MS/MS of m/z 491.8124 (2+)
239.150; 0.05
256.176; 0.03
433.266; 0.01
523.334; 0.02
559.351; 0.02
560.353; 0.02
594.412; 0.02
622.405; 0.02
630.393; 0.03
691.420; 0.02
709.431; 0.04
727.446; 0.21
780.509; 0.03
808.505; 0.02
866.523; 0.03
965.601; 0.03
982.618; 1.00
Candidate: VRPAVVSVR
Certainty: 99%
Precursor mass error: +1.9 ppm; Explained intensity: 97%; Bonds covered: 7 of 8; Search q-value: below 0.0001; From protein: Probable periplasmic serine endoprotease DegP-like (htrA, P0C114); Species: Brucella abortus; Observed mass: 981.610 Da
Assignments: {"y(5)": 559.351, "y(6)": 630.393, "y(7)": 727.446, "b(2)": 256.176, "b(5)": 523.334, "b(6)": 622.405, "b(7)": 709.431, "b(8)": 808.505, "y(8)-NH3": 866.523, "y(8)-H2O^2+": 433.266, "b(2)-NH3": 239.150, "b(7)-H2O": 691.420, "a(6)": 594.412, "a(8)": 780.509, "parent": 982.618}

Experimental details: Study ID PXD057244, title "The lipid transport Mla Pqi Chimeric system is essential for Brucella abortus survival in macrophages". The biological material was derived from Brucella abortus. The sample: material: cell lysate; extract: Strep-tag affinity pull-down of MpcA (MagStrep XT beads). The digest was prepared with trypsin. Instrument | timsTOF Pro.